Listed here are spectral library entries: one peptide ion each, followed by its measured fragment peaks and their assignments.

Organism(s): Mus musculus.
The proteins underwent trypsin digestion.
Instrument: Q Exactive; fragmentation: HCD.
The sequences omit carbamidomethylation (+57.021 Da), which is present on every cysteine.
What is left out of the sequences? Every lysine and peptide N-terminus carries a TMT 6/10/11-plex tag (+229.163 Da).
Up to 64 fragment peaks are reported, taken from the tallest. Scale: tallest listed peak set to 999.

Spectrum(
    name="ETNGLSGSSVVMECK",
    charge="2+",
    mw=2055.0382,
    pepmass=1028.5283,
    mzs=[230.170, 376.276, 359.213, 536.306, 331.218, 631.326, 796.390, 574.303, 678.399, 626.310, 744.407, 671.817, 895.458, 460.260, 188.160, 665.349, 594.355, 864.461, 951.496, 716.413, 707.439, 176.160, 186.153, 463.308, 981.060, 432.266, 480.315, 831.443, 1261.656, 743.349, 1062.523, 1312.643, 136.076, 1020.015, 563.291, 389.149, 1260.663, 297.682, 1161.595, 290.081, 248.181, 343.255, 669.380, 173.150, 952.488, 1125.583, 262.086, 1898.917, 621.375, 980.553, 110.072, 1019.521, 923.515, 1225.613, 116.071, 888.461, 603.330, 965.512, 546.309, 462.262, 564.357, 315.260, 453.257, 1044.518],
    intensities=[999, 264, 256, 218, 206, 205, 193, 143, 141, 136, 135, 129, 117, 114, 103, 103, 102, 100, 98, 97, 95, 86, 79, 73, 72, 72, 72, 71, 68, 66, 66, 65, 65, 63, 63, 62, 62, 60, 60, 56, 54, 50, 50, 49, 45, 43, 31, 30, 29, 29, 28, 28, 28, 27, 27, 27, 27, 27, 27, 26, 25, 25, 24, 24],
    label=["intact tag", "y1", "b1", "y2", "a1", "b4", "y4", "b3", "", "", "b5", "", "y5", "b2", "", "y3", "", "", "", "a5", "", "", "", "", "", "a2", "", "b6", "b11 M+1", "", "b9", "y10", "", "prec-NH3^2", "", "", "b11", "", "b10", "int EC", "", "", "", "", "", "", "int EC-CO", "", "", "", "", "prec-H2O^2", "", "y9", "", "b7", "a4", "", "a3", "", "", "", "", "b9-H2O"]
)
Posterior probability: 99%

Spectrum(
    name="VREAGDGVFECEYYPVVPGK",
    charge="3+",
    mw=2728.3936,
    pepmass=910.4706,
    mzs=[530.351, 230.171, 376.276, 197.129, 789.876, 169.134, 429.238, 136.076, 629.419, 825.542, 433.298, 857.474, 645.339, 871.909, 871.408, 120.081, 576.393, 725.354, 679.850, 857.910, 265.679, 776.379, 263.192, 580.819, 290.081, 788.473, 711.357, 744.371, 775.878, 507.283, 296.198, 1013.559, 248.181, 457.749, 453.144, 529.349, 463.309, 272.070, 188.160, 186.153, 133.043, 493.285, 858.396, 473.328, 939.444, 1290.673, 261.124, 393.246, 996.533, 896.171, 985.564, 648.899, 360.193, 952.939, 914.488, 904.496, 631.343, 277.119, 1289.676, 857.405, 375.233, 566.819, 173.150, 512.340],
    intensities=[999, 355, 262, 208, 169, 164, 159, 148, 143, 139, 119, 105, 103, 83, 64, 64, 64, 62, 60, 57, 51, 48, 47, 46, 46, 44, 43, 42, 42, 41, 38, 36, 35, 35, 29, 27, 26, 26, 25, 25, 25, 25, 24, 23, 22, 22, 22, 22, 22, 22, 21, 21, 21, 21, 21, 20, 20, 20, 20, 19, 19, 19, 18, 18],
    label=["y3", "intact tag", "y1", "int PV", "b12^2", "int PV-CO", "b6^2", "imm. Y", "y4", "y6", "y2", "b6", "b10^2", "b13^2 M+1", "b13^2", "imm. F", "", "b11^2", "", "", "y3^2", "", "", "b9^2", "int EC", "", "", "", "", "b8^2", "int PVV", "b8", "", "b7^2", "int CEY", "", "", "int EC-H2O", "", "", "imm. C(cam)", "", "", "", "", "b10 M+1", "int YP", "", "b8-NH3", "", "a8", "", "int YPV", "b14^2", "b7", "", "", "int FE", "b10", "", "", "", "", "y3-H2O"]
)
Posterior probability: 99%

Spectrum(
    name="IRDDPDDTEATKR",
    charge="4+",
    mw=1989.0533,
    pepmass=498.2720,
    mzs=[365.209, 158.118, 188.128, 186.076, 329.217, 307.695, 375.250, 467.780, 631.334, 271.703, 230.171, 352.735, 175.119, 144.102, 525.294, 142.087, 274.165, 170.118, 373.197, 146.081, 317.171, 250.182, 114.092, 347.218, 184.134, 528.763, 259.187, 202.144, 116.071, 329.172, 244.155, 377.192, 200.129, 597.357, 160.097, 172.133, 230.139, 471.249, 328.115, 102.056, 343.255, 206.139, 712.385, 301.176, 574.293, 110.072, 562.368, 490.299, 333.202, 218.140, 301.212, 321.167, 190.071, 213.088, 262.166, 273.181, 189.087, 186.113, 319.224, 115.087, 228.160, 345.238, 417.258, 275.124],
    intensities=[999, 975, 580, 451, 380, 346, 237, 221, 217, 215, 210, 157, 152, 147, 142, 141, 137, 134, 130, 105, 104, 100, 97, 94, 93, 91, 90, 87, 86, 81, 81, 77, 76, 71, 71, 71, 69, 69, 68, 68, 61, 58, 58, 56, 54, 52, 50, 47, 45, 43, 43, 42, 41, 41, 40, 39, 38, 38, 37, 37, 37, 36, 35, 35],
    label=["b4^2", "", "", "", "", "b3^2", "", "y6^2", "y9^2", "", "intact tag", "y4^2", "y1", "", "y7^2", "", "", "", "", "", "", "b2^2", "", "", "", "b7^2", "", "", "", "", "", "", "", "b3-NH3", "", "", "", "b6^2", "int DDP", "imm. E", "b1", "", "b4-NH3", "", "y8-NH3^2", "", "", "", "", "", "", "", "", "", "", "", "", "", "", "", "", "", "y5^2", ""]
)
Posterior probability: 99%